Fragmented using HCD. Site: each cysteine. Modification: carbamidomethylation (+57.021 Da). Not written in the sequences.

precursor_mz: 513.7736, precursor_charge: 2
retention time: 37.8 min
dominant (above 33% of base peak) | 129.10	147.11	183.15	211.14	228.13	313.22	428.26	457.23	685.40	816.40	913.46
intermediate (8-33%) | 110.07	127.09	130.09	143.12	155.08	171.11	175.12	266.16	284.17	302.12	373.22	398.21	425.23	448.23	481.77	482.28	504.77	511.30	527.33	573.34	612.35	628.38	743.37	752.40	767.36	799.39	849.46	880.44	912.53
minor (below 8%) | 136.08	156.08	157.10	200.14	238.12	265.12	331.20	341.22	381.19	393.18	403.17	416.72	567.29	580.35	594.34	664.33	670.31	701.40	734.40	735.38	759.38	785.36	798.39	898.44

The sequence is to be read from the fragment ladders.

The precursor's neutral mass is 1025.533 Da, given m/z 513.7736 and charge 2+.

For the y series, read from the C-terminus and start from water plus a proton (19.018):
y1 147.11: +128.09 = K
y2 284.17: +137.06 = H
y3 398.21: +114.04 = N
y4 511.30: +113.09 = L/I
y5 612.35: +101.05 = T
y6 759.38: +147.03 = M(+15.99)
y7 816.40: +57.02 = G
y8 913.46: +97.06 = P
The gap from the last y ion to the whole peptide (MH+) is 113.08, which corresponds to L/I

b ladder, starting at 1.007 for a proton, read from the N-terminus:
b2 211.14: +210.13 = possibly L/I + P
b? 880.44: +669.30 = residues left unassigned
Difference between MH+ less water and the last b ion: 128.09 = K

For the matched peptide, IPGM[+15.9949]TLNHK, the calculated mass is 1025.533 Da. Caveat: nothing in these steps tells L from I.

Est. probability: 0.99
Labelled peaks: {"110.07": "H immonium", "127.09": "int(PG-CO)", "129.10": "y1-H2O", "130.09": "y1-NH3", "147.11": "y1", "155.08": "int(PG)", "183.15": "a2", "200.14": "int(LN-CO)", "211.14": "b2", "228.13": "int(LN)", "266.16": "y2-H2O", "284.17": "y2", "302.12": "int(PGM[+15.9949])", "381.19": "y3-NH3", "398.21": "y3", "403.17": "int(PGM[+15.9949]T)", "425.23": "y8-CH4SO^2", "448.23": "y8-H2O^2", "457.23": "y8^2", "481.77": "prec-CH4SO^2", "482.28": "prec-CH4SO^2 iso1", "504.77": "prec-H2O^2", "511.30": "y4", "594.34": "y5-H2O", "612.35": "y5", "752.40": "y7-CH4SO", "759.38": "y6", "798.39": "y7-H2O", "816.40": "y7", "849.46": "y8-CH4SO", "880.44": "b8", "913.46": "y8"}